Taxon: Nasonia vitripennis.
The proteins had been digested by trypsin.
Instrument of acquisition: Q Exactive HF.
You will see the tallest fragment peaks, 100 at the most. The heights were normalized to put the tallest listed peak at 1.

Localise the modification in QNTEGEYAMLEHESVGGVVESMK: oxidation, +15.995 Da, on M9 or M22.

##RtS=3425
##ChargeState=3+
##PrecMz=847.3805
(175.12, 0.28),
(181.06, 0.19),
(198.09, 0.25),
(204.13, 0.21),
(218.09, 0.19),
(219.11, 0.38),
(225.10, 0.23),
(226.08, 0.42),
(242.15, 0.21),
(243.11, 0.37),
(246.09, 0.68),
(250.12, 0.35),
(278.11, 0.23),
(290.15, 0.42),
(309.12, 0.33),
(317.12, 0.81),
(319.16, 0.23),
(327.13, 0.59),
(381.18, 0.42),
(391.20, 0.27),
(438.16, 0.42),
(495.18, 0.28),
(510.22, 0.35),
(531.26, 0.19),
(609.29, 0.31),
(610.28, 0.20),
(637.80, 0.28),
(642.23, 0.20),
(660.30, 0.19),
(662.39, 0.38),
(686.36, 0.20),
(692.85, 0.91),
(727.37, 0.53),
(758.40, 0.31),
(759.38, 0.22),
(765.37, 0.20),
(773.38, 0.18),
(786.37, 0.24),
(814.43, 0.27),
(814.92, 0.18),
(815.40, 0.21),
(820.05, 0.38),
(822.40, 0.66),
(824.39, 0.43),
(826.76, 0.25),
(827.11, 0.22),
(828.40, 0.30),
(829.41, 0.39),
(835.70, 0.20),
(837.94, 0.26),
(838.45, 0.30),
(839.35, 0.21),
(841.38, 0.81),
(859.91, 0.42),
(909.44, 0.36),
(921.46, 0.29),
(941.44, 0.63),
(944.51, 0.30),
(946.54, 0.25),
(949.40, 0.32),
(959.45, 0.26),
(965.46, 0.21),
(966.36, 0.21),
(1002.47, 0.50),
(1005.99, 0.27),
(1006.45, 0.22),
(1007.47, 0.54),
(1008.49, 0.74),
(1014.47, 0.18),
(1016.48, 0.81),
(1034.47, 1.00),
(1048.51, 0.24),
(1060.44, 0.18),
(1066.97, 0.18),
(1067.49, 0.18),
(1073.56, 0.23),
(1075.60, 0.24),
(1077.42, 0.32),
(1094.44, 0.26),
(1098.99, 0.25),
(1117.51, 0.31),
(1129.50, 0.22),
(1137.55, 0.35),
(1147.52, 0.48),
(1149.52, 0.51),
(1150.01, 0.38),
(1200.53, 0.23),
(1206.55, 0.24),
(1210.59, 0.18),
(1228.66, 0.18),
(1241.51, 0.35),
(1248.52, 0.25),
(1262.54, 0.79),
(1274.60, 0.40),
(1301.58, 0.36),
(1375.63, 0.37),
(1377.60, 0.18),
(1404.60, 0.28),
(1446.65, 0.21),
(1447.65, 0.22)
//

For y3 at 381.18, y8 at 822.40 and y10 at 1008.49, M22 gives a match and placement on M9 gives none. It sits on M22: QNTEGEYAMLEHESVGGVVESM[+15.9949]K.

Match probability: 0.99
Assigned peaks:
  225.10 b2-H2O
  226.08 b2-NH3
  243.11 b2
  327.13 b3-NH3
  381.18 y3
  510.22 y4
  609.29 y5
  637.80 y12 2+
  642.23 b6-NH3
  765.37 y7
  815.40 y15-H2O 2+
  822.40 y8
  824.39 y15 2+
  841.38 precursor-H2O 3+
  859.91 y16 2+
  909.44 y17-CH4SO 2+
  921.46 y9
  941.44 y17 2+
  1002.47 y19-CH4SO 2+
  1008.49 y10
  1034.47 y19 2+
  1098.99 y20 2+
  1117.51 y21-CH4SO 2+
  1137.55 y11
  1149.52 y21 2+
  1206.55 y22 2+
  1248.52 b11-H2O
  1274.60 y12